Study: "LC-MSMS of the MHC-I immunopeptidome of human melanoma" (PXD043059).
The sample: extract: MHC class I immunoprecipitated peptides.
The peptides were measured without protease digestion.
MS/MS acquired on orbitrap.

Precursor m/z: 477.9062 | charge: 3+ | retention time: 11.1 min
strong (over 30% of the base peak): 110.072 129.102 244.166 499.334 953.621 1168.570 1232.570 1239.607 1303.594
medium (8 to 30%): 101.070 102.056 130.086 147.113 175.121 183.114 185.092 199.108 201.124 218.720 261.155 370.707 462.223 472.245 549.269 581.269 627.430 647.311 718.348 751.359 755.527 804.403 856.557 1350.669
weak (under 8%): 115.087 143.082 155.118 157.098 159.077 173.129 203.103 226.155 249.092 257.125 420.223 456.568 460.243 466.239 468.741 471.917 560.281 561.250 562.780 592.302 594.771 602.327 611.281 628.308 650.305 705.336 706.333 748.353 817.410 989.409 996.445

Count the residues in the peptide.
Residue count: 13.

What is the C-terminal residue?
K (lysine).

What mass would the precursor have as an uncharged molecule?
1430.697 Da [(m/z − 1.00728) × 3].

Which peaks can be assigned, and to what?
y1 (147.113), y2 (244.166), y6 (804.403), y10^2 (581.269), y11 (1232.570), y12 (1303.594), b7 (628.308), b11^2 (594.771), y1-H2O (129.102), y1-NH3 (130.086), y2-H2O (226.155), y10-CH4SO^2 (549.269), y11-CH4SO (1168.570), y12-CH4SO (1239.607), b2-NH3 (183.114), b7-NH3 (611.281), internal AGQ (257.125), Imm-Q (101.070), Imm-E (102.056)

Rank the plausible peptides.
  KAAGQGDM(ox)RQEPK | 0.99

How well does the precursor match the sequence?
The calculated m/z is 477.9051, so the error is +2.2 ppm.

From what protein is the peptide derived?
High mobility group nucleosome-binding domain-containing protein 5 (HMGN5, P82970), residues 5 to 17.

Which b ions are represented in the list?
b7 and b11.

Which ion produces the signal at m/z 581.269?
That peak, m/z 581.269, is y10^2: the last 10 residues (GQGDMRQEPK), charge 2+.